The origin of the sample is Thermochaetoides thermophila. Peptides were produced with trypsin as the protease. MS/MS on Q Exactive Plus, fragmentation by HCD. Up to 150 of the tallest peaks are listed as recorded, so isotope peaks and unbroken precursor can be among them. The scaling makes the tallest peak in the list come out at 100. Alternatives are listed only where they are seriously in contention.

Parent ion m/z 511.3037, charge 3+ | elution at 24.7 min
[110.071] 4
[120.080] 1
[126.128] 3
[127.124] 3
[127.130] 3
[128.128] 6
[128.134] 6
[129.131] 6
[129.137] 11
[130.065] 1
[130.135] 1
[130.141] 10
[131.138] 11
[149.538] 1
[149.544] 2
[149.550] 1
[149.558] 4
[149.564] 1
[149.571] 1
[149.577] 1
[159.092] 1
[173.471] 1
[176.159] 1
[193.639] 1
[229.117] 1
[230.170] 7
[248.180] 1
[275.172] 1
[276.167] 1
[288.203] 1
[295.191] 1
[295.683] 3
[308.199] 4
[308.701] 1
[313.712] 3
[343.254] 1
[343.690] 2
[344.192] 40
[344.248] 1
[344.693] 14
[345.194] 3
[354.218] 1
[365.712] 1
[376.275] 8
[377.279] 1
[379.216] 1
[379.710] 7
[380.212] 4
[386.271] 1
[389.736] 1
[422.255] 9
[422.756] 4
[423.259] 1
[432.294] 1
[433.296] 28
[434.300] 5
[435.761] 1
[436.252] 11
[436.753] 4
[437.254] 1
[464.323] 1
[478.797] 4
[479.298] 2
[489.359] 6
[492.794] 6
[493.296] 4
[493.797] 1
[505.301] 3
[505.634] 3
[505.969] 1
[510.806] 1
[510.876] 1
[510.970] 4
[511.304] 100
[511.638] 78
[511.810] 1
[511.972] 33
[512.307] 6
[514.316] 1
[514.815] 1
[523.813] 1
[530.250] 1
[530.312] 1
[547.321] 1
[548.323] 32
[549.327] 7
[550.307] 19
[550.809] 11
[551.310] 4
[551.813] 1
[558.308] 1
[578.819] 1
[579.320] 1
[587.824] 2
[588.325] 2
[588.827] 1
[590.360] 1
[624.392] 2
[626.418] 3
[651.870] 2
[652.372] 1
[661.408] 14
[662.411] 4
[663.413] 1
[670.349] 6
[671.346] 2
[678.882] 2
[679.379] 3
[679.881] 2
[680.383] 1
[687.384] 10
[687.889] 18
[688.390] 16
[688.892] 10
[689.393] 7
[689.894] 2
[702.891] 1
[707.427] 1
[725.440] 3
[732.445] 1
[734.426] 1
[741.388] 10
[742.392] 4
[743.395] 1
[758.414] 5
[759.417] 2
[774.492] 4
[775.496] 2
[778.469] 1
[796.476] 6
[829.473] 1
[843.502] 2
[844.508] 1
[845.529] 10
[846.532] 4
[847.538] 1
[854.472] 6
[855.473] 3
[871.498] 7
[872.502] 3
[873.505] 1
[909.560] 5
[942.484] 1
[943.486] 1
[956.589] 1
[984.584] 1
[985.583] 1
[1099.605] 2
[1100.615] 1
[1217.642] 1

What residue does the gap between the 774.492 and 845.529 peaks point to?
The interval measures 71.037 and matches alanine (A), residue mass 71.037.

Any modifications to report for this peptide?
Yes. Modification list: a TMT 6/10/11-plex tag on the N-terminus and a TMT 6/10/11-plex tag on K9.

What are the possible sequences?
[+229.1629]-RWDALLDGK[+229.1629] [high]

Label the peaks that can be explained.
m/z 376.275: y1
m/z 433.296: y2
m/z 548.323: y3
m/z 661.408: y4
m/z 774.492: y5
m/z 845.529: y6
m/z 386.271: b1
m/z 193.639: b1²⁺
m/z 344.192: b3²⁺
m/z 758.414: b4
m/z 379.710: b4²⁺
m/z 871.498: b5
m/z 436.252: b5²⁺
m/z 984.584: b6
m/z 492.794: b6²⁺
m/z 1099.605: b7
m/z 550.307: b7²⁺
m/z 578.819: b8²⁺
m/z 530.312: y3-H2O
m/z 670.349: b3-NH3
m/z 741.388: b4-NH3
m/z 854.472: b5-NH3
m/z 843.502: a5
m/z 956.589: a6
m/z 505.301: p-H2O³⁺
m/z 511.304: p³⁺
m/z 229.117: int LD
m/z 159.092: imm W
m/z 230.170: tag ion
m/z 126.128: reporter
m/z 127.124: reporter
m/z 127.130: reporter
m/z 128.128: reporter
m/z 128.134: reporter
m/z 129.131: reporter
m/z 129.137: reporter
m/z 130.135: reporter
m/z 130.141: reporter
m/z 131.138: reporter
m/z 344.693: b3²⁺+i
m/z 345.194: b3²⁺+2i
m/z 377.279: y1+i
m/z 380.212: b4²⁺+i
m/z 434.300: y2+i
m/z 436.753: b5²⁺+i
m/z 437.254: b5²⁺+2i
m/z 493.296: b6²⁺+i
m/z 493.797: b6²⁺+2i
m/z 505.634: p-H2O³⁺+i
m/z 505.969: p-H2O³⁺+2i
m/z 511.638: p³⁺+i
m/z 511.972: p³⁺+2i
m/z 512.307: p³⁺+3i
m/z 549.327: y3+i
m/z 550.809: b7²⁺+i
m/z 551.310: b7²⁺+2i
m/z 551.813: b7²⁺+3i
m/z 579.320: b8²⁺+i
m/z 662.411: y4+i
m/z 663.413: y4+2i
m/z 671.346: b3-NH3+i
m/z 742.392: b4-NH3+i
m/z 743.395: b4-NH3+2i
m/z 759.417: b4+i
m/z 775.496: y5+i
m/z 844.508: a5+i
m/z 846.532: y6+i
m/z 847.538: y6+2i
m/z 855.473: b5-NH3+i
m/z 872.502: b5+i
m/z 873.505: b5+2i
m/z 985.583: b6+i
m/z 1100.615: b7+i

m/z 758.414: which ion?
Peak at m/z 758.414, assigned b4: the first 4 residues (RWDA), charge 1+.

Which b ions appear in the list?
b1, b3, b4, b5, b6, b7 and b8.

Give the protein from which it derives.
Gylcosyl hydrolase 115 C-terminal domain-containing protein (CTHT_0018210, G0S2R7, Chaetomium thermophilum), residues 666 to 674.